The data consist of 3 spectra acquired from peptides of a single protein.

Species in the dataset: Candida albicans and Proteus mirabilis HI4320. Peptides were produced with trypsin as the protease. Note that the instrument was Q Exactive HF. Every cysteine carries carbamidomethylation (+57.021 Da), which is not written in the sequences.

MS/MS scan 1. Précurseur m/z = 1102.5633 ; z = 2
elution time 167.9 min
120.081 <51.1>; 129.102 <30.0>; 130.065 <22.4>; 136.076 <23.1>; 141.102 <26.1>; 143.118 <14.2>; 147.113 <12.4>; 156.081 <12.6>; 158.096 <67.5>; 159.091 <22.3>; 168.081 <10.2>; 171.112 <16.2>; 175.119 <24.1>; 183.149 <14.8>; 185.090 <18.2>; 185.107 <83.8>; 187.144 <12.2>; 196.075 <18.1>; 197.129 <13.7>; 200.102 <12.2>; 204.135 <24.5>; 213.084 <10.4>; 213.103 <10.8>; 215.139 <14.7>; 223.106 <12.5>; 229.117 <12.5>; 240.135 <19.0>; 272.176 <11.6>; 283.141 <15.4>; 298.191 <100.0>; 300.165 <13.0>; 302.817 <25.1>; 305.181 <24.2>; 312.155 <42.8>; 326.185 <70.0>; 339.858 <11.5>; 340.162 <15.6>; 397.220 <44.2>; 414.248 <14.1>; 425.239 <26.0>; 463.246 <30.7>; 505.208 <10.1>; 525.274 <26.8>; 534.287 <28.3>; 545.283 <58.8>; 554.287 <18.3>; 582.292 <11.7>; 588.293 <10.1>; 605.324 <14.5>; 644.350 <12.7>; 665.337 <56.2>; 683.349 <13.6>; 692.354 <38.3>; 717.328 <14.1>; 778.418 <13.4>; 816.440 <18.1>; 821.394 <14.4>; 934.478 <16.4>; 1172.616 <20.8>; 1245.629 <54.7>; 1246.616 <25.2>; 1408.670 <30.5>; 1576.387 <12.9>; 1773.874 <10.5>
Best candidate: [Delta:H(2)C(2)]-WLAQGTIYPDVIESAASATGK
Confidence: probable
Runners-up: none found
Interpreted peaks: 147.113 y1; 204.135 y2; 305.181 y3; 463.246 y5; 534.287 y6; 605.324 y7; 692.354 y8; 821.394 y9; 934.478 y10; 1245.629 y13; 1408.670 y14; 213.103 b1; 326.185 b2; 397.220 b3; 525.274 b4; 582.292 b5; 683.349 b6; 129.102 y1-H2O; 588.293 y7-NH3; 665.337 b6-H2O; 778.418 b7-H2O; 185.107 a1; 298.191 a2; 185.090 int(PD-CO); 187.144 int(TI-CO); 197.129 int(TI-H2O); 200.102 int(AQ); 213.084 int(PD); 215.139 int(TI); 312.155 int(PDV); 425.239 int(PDVI); 136.076 imm(Y); 159.091 imm(W)

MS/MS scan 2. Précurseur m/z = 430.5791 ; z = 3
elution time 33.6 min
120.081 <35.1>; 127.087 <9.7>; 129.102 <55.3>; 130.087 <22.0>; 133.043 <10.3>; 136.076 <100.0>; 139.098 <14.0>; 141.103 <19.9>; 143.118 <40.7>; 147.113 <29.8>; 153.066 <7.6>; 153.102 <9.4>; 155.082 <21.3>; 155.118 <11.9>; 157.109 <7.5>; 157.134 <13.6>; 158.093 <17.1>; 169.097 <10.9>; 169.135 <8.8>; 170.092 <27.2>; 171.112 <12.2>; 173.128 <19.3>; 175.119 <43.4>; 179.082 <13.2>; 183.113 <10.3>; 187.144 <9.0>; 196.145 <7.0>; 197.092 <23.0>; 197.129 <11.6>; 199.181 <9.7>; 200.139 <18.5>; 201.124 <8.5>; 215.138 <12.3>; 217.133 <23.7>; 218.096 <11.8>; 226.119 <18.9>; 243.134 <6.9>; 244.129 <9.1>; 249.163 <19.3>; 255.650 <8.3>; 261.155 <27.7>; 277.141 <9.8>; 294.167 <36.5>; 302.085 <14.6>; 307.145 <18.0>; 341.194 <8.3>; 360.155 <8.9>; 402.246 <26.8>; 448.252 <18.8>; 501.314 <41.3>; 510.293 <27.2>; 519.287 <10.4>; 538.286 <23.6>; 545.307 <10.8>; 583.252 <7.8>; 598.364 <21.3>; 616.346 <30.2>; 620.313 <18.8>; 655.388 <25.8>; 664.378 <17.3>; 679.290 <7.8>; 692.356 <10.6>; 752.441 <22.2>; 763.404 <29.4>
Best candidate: RHPFPGPGLGVR
Confidence: secure
Runners-up: none found
Interpreted peaks: 175.119 y1; 501.314 y5; 598.364 y6; 655.388 y7; 752.441 y8; 294.167 b2; 538.286 b4; 692.356 b6; 157.109 y1-H2O; 158.093 y1-NH3; 277.141 b2-NH3; 510.293 a4; 120.081 imm(F)

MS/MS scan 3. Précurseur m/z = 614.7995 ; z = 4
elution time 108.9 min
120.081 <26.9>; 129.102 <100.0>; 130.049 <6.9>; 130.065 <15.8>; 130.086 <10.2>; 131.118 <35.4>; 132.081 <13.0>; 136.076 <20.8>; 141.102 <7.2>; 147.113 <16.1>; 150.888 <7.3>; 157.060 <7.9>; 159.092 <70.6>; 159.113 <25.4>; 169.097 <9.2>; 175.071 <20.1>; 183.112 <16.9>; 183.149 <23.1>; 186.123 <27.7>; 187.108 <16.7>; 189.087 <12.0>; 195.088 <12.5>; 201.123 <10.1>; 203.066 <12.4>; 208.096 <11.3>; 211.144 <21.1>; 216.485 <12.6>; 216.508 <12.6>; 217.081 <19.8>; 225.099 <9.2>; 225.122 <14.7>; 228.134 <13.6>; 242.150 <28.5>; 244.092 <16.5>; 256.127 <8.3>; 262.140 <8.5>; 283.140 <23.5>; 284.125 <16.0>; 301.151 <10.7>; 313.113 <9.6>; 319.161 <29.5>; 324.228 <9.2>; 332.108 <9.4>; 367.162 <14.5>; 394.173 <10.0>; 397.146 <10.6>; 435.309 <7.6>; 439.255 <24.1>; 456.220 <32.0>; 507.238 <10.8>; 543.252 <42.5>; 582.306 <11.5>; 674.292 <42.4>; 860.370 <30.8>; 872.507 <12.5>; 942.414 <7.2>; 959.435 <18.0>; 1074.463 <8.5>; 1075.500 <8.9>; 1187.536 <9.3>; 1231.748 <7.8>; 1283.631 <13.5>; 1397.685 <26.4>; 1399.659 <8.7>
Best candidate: IQDSVSEDGKPLLDVWMSHGDK
Confidence: secure
Runners-up: none found
Interpreted peaks: 147.113 y1; 262.140 y2; 319.161 y3; 456.220 y4; 543.252 y5; 674.292 y6; 860.370 y7; 959.435 y8; 1074.463 y9; 1397.685 y12; 242.150 b2; 129.102 y1-H2O; 130.086 y1-NH3; 301.151 y3-H2O; 942.414 y8-NH3; 225.122 b2-NH3; 324.228 int(PLL); 332.108 int(SED); 397.146 int(SHGD); 439.255 int(PLLD); 159.092 imm(W)

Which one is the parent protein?
GMP synthase [glutamine-hydrolyzing] (guaA, B4EY59, Proteus mirabilis).

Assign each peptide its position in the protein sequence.
IQDSVSEDGKPLLDVWMSHGDK (125-146), WLAQGTIYPDVIESAASATGK (331-351), RHPFPGPGLGVR (400-411).

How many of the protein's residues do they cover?
In residues: 55 of 525, or 10%.